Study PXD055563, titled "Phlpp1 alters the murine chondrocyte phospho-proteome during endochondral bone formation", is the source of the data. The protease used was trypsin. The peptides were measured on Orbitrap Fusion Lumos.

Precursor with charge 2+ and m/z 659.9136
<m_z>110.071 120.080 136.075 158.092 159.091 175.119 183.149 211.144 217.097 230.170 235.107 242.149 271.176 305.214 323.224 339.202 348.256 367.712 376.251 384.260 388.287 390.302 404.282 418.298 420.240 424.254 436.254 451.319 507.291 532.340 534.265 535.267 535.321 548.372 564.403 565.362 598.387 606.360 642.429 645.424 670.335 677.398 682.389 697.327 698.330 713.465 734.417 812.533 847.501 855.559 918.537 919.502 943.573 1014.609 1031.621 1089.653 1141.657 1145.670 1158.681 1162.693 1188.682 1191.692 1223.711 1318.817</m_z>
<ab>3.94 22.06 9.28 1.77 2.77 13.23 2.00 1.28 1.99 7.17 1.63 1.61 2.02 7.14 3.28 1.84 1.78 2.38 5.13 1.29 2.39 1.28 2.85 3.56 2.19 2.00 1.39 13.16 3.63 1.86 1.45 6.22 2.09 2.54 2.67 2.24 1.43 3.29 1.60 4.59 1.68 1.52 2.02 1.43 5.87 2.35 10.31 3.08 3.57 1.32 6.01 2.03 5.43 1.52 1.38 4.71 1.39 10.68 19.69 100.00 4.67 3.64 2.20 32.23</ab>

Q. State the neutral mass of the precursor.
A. 1317.813 Da; that is (m/z − 1.00728) times 2.

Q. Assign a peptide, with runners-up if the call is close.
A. (tmtpro)-AMVAGLALLR (confidence 0.99)

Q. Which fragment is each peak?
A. {"y1-NH3": 158.092, "y1": 175.119, "y2-NH3": 271.176, "tag ion": 305.214, "a1": 348.256, "b1": 376.251, "y3-NH3": 384.260, "b2": 507.291, "b3": 606.360, "y6": 642.429, "b4": 677.398, "y7": 713.465, "b5": 734.417, "y8": 812.533, "b6": 847.501, "b7": 918.537, "y9": 943.573, "b8": 1031.621, "parent": 1318.817}